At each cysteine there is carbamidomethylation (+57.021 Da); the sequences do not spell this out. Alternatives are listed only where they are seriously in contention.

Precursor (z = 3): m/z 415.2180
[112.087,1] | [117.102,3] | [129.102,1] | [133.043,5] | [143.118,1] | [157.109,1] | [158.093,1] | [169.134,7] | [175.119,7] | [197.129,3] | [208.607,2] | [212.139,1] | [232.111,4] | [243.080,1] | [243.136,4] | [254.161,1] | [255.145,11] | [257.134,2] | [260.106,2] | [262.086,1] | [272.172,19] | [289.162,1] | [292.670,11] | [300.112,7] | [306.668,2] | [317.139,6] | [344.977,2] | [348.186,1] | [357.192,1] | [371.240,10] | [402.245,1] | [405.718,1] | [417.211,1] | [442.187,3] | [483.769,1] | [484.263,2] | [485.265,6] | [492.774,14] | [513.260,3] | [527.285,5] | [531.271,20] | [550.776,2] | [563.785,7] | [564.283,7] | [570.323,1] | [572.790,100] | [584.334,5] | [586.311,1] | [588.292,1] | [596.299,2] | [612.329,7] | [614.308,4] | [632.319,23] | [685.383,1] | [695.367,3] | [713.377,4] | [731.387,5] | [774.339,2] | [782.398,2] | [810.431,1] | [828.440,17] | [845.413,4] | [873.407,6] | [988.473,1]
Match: VCRPVTCVPR
Confidence in the match: confident, 99%
Close rivals: none close
Formula: C51H90N18O14S2 | Bonds covered: 9 of 9 | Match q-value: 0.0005 | Measured neutral mass: 1242.632 Da
Annotated peaks: Imm-R-NH3 = 112.09; Imm-C(cam) = 133.04; y1-H2O = 157.11; y1-NH3 = 158.09; internal PV-CO = 169.13; y1 = 175.12; internal PV = 197.13; b3 2+ = 208.61; a2 = 232.11; y2-H2O = 254.16; y2-NH3 = 255.15; b4 2+ = 257.13; b2 = 260.11; internal TC = 262.09; y2 = 272.17; b5 2+ = 306.67; internal CR = 317.14; b6-H2O 2+ = 348.19; b6 2+ = 357.19; y3 = 371.24; y7-H2O 2+ = 405.72; y8-H2O 2+ = 483.77; y8-NH3 2+ = 484.26; a4 = 485.27; y8 2+ = 492.77; b4 = 513.26; y4 = 531.27; y9-H2O 2+ = 563.79; y9-H2O 2+ isotope = 564.28; y9 2+ = 572.79; a5 = 584.33; b5 = 612.33; y5-H2O = 614.31; y5 = 632.32; a6 = 685.38; b6-H2O = 695.37; b6 = 713.38; y6 = 731.39; y7-H2O = 810.43; y7 = 828.44; a7 = 845.41; b7 = 873.41

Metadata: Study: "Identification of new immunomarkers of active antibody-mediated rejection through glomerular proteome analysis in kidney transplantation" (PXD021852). Sample organism: Homo sapiens. Recorded for this sample: material: laser-microdissected glomeruli from FFPE kidney allograft biopsy. The peptides come from proteins digested with trypsin. MS instrument: Orbitrap Fusion Lumos.